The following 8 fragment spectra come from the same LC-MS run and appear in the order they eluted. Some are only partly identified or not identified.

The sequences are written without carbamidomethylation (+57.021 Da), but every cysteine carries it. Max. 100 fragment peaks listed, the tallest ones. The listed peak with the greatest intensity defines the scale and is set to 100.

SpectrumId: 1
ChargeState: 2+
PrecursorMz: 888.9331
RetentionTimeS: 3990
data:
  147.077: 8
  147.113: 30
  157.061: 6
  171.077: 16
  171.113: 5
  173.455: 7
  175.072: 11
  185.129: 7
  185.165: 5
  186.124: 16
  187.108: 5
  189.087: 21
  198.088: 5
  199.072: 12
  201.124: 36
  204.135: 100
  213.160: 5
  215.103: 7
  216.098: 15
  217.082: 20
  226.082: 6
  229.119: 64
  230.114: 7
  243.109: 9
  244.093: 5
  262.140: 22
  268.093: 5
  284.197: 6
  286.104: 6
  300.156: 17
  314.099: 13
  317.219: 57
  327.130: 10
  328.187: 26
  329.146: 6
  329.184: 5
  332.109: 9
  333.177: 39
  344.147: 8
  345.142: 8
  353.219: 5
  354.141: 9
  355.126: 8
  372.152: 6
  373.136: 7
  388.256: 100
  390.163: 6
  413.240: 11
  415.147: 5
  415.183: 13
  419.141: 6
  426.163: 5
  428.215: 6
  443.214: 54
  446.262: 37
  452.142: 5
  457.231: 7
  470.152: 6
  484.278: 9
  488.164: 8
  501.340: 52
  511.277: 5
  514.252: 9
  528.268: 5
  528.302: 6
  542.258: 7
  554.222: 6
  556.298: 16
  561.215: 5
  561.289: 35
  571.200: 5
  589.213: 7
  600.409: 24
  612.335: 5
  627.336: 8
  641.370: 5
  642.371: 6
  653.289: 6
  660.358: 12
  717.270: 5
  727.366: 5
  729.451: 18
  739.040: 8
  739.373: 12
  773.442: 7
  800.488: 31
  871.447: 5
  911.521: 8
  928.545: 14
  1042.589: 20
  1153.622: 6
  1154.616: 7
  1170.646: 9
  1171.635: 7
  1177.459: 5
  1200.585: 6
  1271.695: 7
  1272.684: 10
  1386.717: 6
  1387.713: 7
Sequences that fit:
1. SSN[+0.9840]TDTQNQAEVIALGK	low, 60%
2. SSNTDTQ[+0.9840]NQAEVIALGK	very low, 30%
Assigned peaks (best match):
204.135: y2
388.256: y4
317.219: y3
501.340: y5
800.488: y8
147.113: y1
600.409: y6
1042.589: y10
729.451: y7
300.156: internal AEV
186.124: y2-H2O
928.545: y9
314.099: internal N[+0.9840]TD-H2O
175.072: b2
413.240: internal AEVI
327.130: internal DTQ-H2O
332.109: internal N[+0.9840]TD
1170.646: y11
911.521: y9-NH3
147.077: a2
488.164: b5-H2O
345.142: internal DTQ
1154.616: y11-NH3 isotope
373.136: b4-H2O
589.213: b6-H2O
1387.713: y13 isotope
1271.695: y12
329.146: internal QAE
284.197: internal VIA
157.061: b2-H2O
419.141: internal SN[+0.9840]TD
1153.622: y11-NH3
428.215: internal QAEV
1386.717: y13
187.108: y2-NH3
1177.459: b11
717.270: b7-H2O

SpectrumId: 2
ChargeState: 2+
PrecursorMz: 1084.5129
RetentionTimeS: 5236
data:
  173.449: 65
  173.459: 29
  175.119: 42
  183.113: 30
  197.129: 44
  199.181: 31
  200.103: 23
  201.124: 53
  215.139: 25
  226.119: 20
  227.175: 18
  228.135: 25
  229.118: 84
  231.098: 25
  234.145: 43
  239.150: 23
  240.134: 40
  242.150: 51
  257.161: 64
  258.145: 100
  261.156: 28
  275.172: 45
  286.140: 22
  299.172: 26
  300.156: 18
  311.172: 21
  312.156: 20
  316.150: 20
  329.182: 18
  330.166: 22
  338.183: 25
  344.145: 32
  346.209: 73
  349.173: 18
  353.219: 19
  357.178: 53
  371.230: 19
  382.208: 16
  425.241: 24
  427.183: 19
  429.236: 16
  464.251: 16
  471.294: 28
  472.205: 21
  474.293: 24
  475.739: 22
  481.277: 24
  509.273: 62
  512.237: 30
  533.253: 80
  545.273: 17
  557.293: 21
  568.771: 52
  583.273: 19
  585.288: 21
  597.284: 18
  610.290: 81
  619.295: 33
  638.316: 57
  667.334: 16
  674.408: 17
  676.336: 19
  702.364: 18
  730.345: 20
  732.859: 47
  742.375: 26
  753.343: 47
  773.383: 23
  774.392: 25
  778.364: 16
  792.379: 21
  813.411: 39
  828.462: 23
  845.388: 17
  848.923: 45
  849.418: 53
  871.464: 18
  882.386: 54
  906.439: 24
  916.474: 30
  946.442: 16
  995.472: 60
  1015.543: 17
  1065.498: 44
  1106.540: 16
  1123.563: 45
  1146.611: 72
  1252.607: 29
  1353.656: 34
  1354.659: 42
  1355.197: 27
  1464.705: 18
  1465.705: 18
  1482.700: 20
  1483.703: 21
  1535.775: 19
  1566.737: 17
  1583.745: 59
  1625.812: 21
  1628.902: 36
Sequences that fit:
1. GALDN[+0.9840]LTETEKLEDEYAQK	high, 99%
Assigned peaks:
258.145: y2-NH3
346.209: y3
257.161: y2-H2O
509.273: y4
995.472: y8
1583.745: y13
638.316: y5
882.386: y7
849.418: y14^2+ isotope
357.178: b4
242.150: b3
753.343: y6
848.923: y14^2+
275.172: y2
1123.563: y9
1354.659: y11 isotope
1353.656: y11
344.145: internal LDN[+0.9840]
1252.607: y10
906.439: y15^2+
330.166: internal N[+0.9840]LT
1483.703: y12 isotope
792.379: y13^2+
557.293: a6
472.205: b5
585.288: b6
312.156: internal N[+0.9840]LT-H2O
1482.700: y12
371.230: internal EKL
353.219: internal EKL-H2O
300.156: internal ALD
329.182: y3-NH3
1106.540: y9-NH3

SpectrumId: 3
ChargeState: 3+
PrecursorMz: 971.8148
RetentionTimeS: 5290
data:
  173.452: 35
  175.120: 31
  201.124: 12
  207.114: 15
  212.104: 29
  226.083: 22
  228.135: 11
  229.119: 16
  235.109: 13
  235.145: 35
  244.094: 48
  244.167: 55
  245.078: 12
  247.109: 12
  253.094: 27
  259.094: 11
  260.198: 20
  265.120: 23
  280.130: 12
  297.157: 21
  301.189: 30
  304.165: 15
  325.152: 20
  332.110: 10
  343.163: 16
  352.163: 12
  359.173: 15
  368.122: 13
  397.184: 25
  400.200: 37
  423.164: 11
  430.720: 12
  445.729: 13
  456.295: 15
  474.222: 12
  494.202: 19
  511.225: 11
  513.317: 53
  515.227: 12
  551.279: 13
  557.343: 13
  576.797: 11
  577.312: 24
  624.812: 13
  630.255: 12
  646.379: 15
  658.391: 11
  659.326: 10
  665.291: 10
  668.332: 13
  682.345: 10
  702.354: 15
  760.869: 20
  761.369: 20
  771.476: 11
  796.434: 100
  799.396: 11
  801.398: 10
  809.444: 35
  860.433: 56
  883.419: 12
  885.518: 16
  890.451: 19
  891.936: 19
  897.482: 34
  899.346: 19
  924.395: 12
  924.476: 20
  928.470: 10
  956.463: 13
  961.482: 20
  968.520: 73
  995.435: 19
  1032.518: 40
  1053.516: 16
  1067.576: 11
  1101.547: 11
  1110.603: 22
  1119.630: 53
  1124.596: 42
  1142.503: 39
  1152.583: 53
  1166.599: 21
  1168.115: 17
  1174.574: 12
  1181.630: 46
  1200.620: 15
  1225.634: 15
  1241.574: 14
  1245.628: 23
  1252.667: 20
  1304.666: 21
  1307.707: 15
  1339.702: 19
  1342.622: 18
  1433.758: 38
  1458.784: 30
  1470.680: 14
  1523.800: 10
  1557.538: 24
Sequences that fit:
1. YVHDN[+0.9840]GRLPVPNFSAGGVATPADAALM[+15.9949]R	high, 98%
Assigned peaks:
796.434: y8-CH4SO
968.520: y10-CH4SO
860.433: y8
513.317: y5-CH4SO
1152.583: b10
1181.630: y13-CH4SO
1124.596: a10
1032.518: y10
400.200: b3
235.145: a2
897.482: y9-CH4SO
175.120: y1
577.312: y5
1245.628: y13
1252.667: y14-CH4SO
961.482: y9
1339.702: y15-CH4SO
891.936: b17^2+
1053.516: b9
702.354: y15^2+
359.173: internal PNF
956.463: b8
368.122: internal HDN[+0.9840]
630.255: b5
883.419: b17-NH3^2+
430.720: y8^2+
352.163: internal VHD
515.227: b4
576.797: b10^2+
799.396: b14^2+
228.135: internal GVA
682.345: b12^2+
928.470: a8

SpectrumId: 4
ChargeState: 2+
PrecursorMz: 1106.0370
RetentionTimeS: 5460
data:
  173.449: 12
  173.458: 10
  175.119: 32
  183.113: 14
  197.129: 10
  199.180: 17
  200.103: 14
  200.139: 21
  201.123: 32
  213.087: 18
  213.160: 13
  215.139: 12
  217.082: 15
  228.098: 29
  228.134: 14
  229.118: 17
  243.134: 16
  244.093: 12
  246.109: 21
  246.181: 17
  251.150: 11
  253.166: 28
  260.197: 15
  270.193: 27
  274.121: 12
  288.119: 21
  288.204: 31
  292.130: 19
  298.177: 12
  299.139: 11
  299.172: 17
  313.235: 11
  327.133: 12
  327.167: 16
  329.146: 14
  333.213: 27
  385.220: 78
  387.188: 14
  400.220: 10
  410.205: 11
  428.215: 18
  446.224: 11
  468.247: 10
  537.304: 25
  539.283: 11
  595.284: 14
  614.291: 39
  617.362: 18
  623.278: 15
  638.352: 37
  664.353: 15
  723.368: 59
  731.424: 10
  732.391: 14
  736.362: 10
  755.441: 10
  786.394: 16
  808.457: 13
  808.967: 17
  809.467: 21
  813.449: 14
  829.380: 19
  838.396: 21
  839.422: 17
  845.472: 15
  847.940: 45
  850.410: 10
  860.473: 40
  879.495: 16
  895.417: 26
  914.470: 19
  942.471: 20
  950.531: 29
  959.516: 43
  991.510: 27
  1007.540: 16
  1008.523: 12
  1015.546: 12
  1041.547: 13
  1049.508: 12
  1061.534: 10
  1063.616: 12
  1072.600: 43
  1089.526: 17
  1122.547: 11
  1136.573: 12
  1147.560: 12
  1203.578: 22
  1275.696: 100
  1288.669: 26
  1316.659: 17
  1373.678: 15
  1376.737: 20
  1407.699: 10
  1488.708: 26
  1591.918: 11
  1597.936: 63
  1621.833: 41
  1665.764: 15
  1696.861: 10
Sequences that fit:
1. LRDGGDSQIFNLGN[+0.9840]GEGFSVK	high, 99%
Assigned peaks:
385.220: b3
723.368: y7
614.291: b6
253.166: b2-NH3
333.213: y3
270.193: b2
1288.669: a12
895.417: y9
1488.708: b14
537.304: y5
1203.578: b11
838.396: y8
942.471: b9
829.380: b8
292.130: internal GFS
914.470: a9
1089.526: b10
1316.659: b12
246.181: y2
1373.678: b13
244.093: internal GEG
274.121: internal GFS-H2O
1122.547: y11
1061.534: a10

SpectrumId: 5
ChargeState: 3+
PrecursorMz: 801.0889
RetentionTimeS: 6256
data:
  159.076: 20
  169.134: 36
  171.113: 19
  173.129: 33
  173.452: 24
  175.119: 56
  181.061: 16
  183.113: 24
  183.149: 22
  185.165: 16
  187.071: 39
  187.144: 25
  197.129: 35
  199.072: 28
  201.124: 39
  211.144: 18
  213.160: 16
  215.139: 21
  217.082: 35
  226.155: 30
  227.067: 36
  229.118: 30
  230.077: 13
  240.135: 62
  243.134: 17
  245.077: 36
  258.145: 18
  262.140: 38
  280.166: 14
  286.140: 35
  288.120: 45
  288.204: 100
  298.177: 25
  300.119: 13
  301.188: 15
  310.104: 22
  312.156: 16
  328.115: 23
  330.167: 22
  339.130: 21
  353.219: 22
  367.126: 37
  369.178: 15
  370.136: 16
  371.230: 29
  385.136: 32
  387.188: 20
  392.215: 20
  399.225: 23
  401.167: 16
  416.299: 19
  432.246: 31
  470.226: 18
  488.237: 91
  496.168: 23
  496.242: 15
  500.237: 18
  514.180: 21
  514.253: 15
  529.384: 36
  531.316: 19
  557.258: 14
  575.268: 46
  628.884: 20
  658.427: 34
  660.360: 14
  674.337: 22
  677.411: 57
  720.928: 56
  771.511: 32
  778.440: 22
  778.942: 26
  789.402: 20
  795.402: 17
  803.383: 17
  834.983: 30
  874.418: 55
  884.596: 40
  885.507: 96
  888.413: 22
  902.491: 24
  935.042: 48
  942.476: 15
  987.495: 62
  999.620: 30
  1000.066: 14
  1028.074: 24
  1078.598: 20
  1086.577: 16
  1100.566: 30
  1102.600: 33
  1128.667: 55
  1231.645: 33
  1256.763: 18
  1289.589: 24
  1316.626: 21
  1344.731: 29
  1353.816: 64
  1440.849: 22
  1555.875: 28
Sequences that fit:
1. EDTGEVTLDSPKEDLLEILKR isolated at M+1	high, 99%
Assigned peaks:
885.507: y15^2+
1353.816: y11
677.411: y11^2+
720.928: y12^2+
175.119: y1
1128.667: y9
935.042: y16^2+
288.120: internal TGE
884.596: y7
529.384: y4
227.067: b2-H2O
245.077: b2
286.140: internal GEV
217.082: a2
658.427: y5
771.511: y6
385.136: b4-H2O
999.620: y8
834.983: y14^2+
1555.875: y13
778.942: y13^2+ isotope
1028.074: y18^2+
328.115: b3-H2O
778.440: y13^2+
1440.849: y12
330.167: internal EVT
514.180: b5-H2O
628.884: y10^2+
387.188: internal TGEV
1078.598: y19^2+
416.299: y3
470.226: internal PKED
1256.763: y10
312.156: internal EVT-H2O
300.119: internal DSP

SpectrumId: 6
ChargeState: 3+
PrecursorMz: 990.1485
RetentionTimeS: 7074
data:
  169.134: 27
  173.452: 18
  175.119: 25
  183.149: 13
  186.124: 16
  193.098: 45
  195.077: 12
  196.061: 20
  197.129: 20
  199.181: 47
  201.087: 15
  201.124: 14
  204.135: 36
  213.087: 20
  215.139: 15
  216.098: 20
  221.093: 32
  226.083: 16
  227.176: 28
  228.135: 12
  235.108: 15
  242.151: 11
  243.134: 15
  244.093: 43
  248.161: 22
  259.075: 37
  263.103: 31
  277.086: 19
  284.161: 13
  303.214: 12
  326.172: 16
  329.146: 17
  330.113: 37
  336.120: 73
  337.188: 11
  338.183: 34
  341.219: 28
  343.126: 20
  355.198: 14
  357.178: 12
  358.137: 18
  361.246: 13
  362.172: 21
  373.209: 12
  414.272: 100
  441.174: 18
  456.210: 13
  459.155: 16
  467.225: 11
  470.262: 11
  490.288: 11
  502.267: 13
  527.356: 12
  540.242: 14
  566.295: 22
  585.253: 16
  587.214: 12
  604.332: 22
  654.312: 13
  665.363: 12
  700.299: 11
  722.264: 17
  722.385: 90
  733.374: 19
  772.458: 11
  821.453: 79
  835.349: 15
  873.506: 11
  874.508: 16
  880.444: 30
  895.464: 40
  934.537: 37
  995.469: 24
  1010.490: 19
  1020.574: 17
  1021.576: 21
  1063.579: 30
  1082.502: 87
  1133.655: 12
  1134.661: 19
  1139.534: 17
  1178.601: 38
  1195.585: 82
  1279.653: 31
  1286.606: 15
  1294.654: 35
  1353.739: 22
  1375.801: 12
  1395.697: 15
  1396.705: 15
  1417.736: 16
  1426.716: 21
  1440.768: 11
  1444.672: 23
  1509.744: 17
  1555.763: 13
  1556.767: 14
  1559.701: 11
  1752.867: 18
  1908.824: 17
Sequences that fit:
1. EM[+15.9949]AEQLTGKPDPVEFTDEIVGVVEYR isolated at M+1	high, 99%
Assigned peaks:
722.385: y6
821.453: y7
1178.601: y10
259.075: b2-H2O
330.113: b3-H2O
934.537: y8
338.183: y2
1279.653: y11
1063.579: y9
175.119: y1
566.295: y4
1426.716: y12
213.087: b2-CH4SO
277.086: b2
329.146: internal AEQ
326.172: internal PVE
459.155: b4-H2O
1556.767: y13 isotope
654.312: b6-CH4SO
1555.763: y13
587.214: b5-H2O
665.363: y5
700.299: b6-H2O
467.225: y3

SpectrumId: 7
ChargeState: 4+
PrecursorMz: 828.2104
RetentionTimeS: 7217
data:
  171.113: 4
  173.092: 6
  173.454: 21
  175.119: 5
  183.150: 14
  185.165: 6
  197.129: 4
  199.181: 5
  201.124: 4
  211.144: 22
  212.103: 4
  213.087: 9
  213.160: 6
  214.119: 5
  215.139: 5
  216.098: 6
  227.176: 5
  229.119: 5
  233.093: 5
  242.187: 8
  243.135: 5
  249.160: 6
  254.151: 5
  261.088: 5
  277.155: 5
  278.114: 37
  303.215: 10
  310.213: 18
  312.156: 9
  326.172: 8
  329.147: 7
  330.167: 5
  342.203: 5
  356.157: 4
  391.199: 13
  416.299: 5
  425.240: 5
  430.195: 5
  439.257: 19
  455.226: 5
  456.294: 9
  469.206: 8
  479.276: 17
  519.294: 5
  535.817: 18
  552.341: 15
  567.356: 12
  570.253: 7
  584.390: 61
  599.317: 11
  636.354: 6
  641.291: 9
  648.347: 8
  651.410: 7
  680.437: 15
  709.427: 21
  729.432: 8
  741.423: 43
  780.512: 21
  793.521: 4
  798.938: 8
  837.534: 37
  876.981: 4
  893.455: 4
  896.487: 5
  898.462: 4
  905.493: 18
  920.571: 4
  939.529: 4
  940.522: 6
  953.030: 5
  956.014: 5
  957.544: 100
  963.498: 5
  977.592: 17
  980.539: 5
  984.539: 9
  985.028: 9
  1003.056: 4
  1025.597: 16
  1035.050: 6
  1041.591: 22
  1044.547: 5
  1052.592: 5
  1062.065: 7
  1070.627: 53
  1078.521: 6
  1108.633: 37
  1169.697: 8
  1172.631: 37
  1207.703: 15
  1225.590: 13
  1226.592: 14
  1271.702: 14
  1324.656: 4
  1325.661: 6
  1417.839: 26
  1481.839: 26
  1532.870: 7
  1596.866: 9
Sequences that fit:
1. YNLKPLVEIVATGTGGVDPLVMGM[+15.9949]GPVPAIRK isolated at M+1	low, 60%
2. YNLKPLVEIVATGTGGVDPLVM[+15.9949]GMGPVPAIRK isolated at M+1	very low, 35%
Assigned peaks (best match):
957.544: b8
584.390: y5
1070.627: b9
741.423: y14^2+
837.534: y8
278.114: b2
1172.631: y11
1108.633: y11-CH4SO
1417.839: y14-CH4SO
1481.839: y14
1041.591: y10
211.144: internal PL
709.427: y14-CH4SO^2+
780.512: y7
439.257: internal PLVE
905.493: y18^2+
535.817: b9^2+
310.213: internal PLV
479.276: b8^2+
977.592: y10-CH4SO
552.341: internal PLVEI
1207.703: y12-CH4SO
1271.702: y12
183.150: internal PL-CO
391.199: b3
599.317: b5-NH3
303.215: y2
312.156: internal VDP
1596.866: y15
213.087: internal DP
798.938: y15^2+
1169.697: b10
729.432: b6
326.172: internal DPL
242.187: internal LK
329.147: internal GGVD
651.410: internal PLVEIV
1062.065: y22-NH3^2+
1532.870: y15-CH4SO
1035.050: y21^2+
636.354: y12^2+
940.522: b8-NH3
173.092: internal AT
213.160: internal LV
185.165: internal LV-CO
216.098: internal GTG
215.139: internal EI-CO
261.088: b2-NH3
243.135: internal EI
896.487: y18-H2O^2+
229.119: internal VE
416.299: y3
519.294: b4
342.203: internal LVE
956.014: y19^2+
425.240: internal VDPL
254.151: internal GPV
214.119: internal GGV
920.571: y9-CH4SO
201.124: internal VE-CO
1003.056: y21-CH4SO^2+
197.129: internal PV
939.529: b8-H2O
171.113: internal VA
876.981: y17^2+

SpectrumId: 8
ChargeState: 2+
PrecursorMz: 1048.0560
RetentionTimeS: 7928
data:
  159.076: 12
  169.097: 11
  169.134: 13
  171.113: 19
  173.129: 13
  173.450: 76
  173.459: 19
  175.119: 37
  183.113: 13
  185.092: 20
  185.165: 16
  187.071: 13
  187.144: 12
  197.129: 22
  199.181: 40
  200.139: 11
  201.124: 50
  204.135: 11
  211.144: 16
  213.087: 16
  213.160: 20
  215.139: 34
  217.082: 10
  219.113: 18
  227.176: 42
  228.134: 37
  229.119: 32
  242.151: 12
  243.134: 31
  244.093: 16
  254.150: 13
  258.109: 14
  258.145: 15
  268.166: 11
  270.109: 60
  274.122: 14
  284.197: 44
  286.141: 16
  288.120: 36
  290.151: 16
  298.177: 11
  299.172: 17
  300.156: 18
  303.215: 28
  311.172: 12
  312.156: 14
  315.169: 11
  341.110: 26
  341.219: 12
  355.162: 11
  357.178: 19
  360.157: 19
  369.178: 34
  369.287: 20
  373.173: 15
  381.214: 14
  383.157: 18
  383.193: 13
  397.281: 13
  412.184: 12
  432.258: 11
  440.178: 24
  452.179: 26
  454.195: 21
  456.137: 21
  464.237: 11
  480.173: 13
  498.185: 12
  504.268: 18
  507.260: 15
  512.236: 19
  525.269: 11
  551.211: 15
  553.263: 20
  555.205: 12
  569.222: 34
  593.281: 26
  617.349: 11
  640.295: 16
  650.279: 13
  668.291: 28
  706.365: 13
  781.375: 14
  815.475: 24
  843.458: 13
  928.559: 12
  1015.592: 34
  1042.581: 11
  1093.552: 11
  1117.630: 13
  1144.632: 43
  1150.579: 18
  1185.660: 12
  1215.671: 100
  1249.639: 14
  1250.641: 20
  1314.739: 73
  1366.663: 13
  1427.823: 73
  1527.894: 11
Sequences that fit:
1. DLN[-17.0265]GDAVLVAESIAAQIEKR	medium, 70%
Assigned peaks:
1215.671: y11
1314.739: y12
1427.823: y13
270.109: internal AES-H2O
201.124: a2
284.197: internal AVL
1144.632: y10
175.119: y1
288.120: internal AES
569.222: b6
1015.592: y9
229.119: b2
303.215: y2
668.291: b7
341.110: internal N[-17.0265]GDA
815.475: y7
300.156: internal VAE
383.157: b4
244.093: internal GDA
640.295: a7
286.141: internal DAV
551.211: b6-H2O
781.375: b8
480.173: b5-H2O
650.279: b7-H2O
498.185: b5
928.559: y8
355.162: a4
432.258: y3

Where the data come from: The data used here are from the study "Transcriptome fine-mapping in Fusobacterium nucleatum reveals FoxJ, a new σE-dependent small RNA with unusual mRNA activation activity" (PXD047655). The sample derives from Fusobacterium nucleatum subsp. nucleatum ATCC 23726. Sample conditions: strain: ATCC 23726; material: cells; genome: NZ_CP028109.1. The proteins had been digested by trypsin. Setup: Orbitrap Fusion, HCD.